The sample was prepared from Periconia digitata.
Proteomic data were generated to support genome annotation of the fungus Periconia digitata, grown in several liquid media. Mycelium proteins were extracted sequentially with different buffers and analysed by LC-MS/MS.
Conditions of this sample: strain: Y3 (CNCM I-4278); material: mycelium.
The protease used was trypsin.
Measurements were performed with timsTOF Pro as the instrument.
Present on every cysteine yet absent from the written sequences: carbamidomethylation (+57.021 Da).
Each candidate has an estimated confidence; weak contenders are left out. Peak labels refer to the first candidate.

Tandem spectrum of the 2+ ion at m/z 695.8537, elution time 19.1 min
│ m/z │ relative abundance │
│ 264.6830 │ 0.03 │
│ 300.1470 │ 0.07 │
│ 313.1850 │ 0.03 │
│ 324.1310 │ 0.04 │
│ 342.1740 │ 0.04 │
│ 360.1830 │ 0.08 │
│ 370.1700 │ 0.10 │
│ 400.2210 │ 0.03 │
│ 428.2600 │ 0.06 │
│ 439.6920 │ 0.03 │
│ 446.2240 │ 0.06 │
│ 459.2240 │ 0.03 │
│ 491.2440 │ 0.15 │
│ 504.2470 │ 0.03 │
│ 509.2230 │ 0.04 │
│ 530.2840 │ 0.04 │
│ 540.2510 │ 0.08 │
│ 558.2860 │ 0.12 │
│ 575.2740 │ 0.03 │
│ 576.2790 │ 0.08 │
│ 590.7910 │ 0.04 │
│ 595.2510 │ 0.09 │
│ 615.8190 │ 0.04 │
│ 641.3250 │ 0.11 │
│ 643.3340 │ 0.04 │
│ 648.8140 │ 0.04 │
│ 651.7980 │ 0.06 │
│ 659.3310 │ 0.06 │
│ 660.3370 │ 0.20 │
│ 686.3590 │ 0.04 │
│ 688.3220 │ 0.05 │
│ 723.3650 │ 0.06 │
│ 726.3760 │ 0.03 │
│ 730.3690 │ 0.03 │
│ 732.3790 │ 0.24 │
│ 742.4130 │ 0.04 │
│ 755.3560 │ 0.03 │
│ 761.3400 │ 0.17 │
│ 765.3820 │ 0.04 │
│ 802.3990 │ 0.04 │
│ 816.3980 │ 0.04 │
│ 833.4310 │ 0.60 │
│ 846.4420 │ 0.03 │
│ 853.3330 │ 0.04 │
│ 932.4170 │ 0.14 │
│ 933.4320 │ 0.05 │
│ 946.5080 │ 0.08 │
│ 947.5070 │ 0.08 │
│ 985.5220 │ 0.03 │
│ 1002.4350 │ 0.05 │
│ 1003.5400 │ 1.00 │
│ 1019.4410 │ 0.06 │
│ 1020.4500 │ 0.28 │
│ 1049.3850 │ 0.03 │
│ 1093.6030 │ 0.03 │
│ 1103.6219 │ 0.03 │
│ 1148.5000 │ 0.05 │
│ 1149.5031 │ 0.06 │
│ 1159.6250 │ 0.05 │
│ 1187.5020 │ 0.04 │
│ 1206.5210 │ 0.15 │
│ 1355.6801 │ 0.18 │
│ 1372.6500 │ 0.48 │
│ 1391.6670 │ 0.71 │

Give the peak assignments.
1003.5400 y_10
833.4310 y_8
732.3790 y_7
491.2440 y_4
558.2860 b_7
641.3250 b_8-18
370.1700 b_5-18
947.5070 y_9+i
946.5080 y_9
659.3310 b_8
1159.6250 y_12
816.3980 y_8-17
643.3340 y_6-18
985.5220 y_10-18
730.3690 b_9

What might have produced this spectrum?
GSSGVGLTAAVTQDK - 99%

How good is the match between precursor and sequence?
The computed m/z is 695.8623; the error is therefore -12.3 ppm.

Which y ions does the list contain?
y4, y7, y8, y9, y10 and y12.

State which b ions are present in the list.
b7, b8 and b9.

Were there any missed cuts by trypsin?
No site was missed.